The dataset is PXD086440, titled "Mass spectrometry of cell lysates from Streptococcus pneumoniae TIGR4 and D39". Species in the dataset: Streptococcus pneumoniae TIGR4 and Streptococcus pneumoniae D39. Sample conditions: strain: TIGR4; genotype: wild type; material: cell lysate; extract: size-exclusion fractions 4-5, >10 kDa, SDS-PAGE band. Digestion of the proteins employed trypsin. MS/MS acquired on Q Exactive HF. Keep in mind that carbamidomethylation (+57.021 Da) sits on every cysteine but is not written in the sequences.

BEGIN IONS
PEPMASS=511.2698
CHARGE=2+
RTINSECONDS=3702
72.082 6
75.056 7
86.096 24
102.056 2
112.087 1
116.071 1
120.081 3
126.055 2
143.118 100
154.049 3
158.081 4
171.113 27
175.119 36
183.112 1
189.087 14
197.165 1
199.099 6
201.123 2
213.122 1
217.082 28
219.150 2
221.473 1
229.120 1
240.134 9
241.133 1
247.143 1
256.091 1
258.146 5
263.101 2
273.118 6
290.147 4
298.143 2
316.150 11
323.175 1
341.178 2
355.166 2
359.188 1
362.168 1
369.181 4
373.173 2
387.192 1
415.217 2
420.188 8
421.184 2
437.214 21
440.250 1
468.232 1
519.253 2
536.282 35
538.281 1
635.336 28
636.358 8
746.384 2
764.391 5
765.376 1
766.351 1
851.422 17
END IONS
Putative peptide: GISEVVFDR (almost certain)
Modifications: none | Formula: C45H72N12O15 | Calculated monoisotopic mass: 1020.5240 Da | Share of listed intensity explained: 82% | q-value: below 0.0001 | From protein: Large ribosomal subunit protein uL18 (rplR, Q04MM0) | Residues: 87-95 | Protein's organism: Streptococcus pneumoniae | Precursor neutral mass: 1020.525 Da | Residues whose order the peaks leave open: G1-I2
Matched peaks:
m/z 72.082: imm V
m/z 86.096: imm L/I
m/z 102.056: imm E
m/z 112.087: imm R-NH3
m/z 120.081: imm F
m/z 143.118: a2
m/z 171.113: b2
m/z 175.119: y1
m/z 183.112: int IS-H2O
m/z 189.087: int SE-CO
m/z 201.123: int IS
m/z 217.082: int SE
m/z 219.150: int VF-CO
m/z 229.120: int EV
m/z 240.134: b3-H2O
m/z 247.143: int VF
m/z 258.146: b3
m/z 263.101: int FD
m/z 273.118: y2-NH3
m/z 290.147: y2
m/z 316.150: int SEV
m/z 362.168: int VFD
m/z 369.181: b4-H2O
m/z 387.192: b4
m/z 415.217: int SEVV
m/z 420.188: y3-NH3
m/z 437.214: y3
m/z 519.253: y4-NH3
m/z 536.282: y4
m/z 746.384: y6-H2O
m/z 764.391: y6
m/z 851.422: y7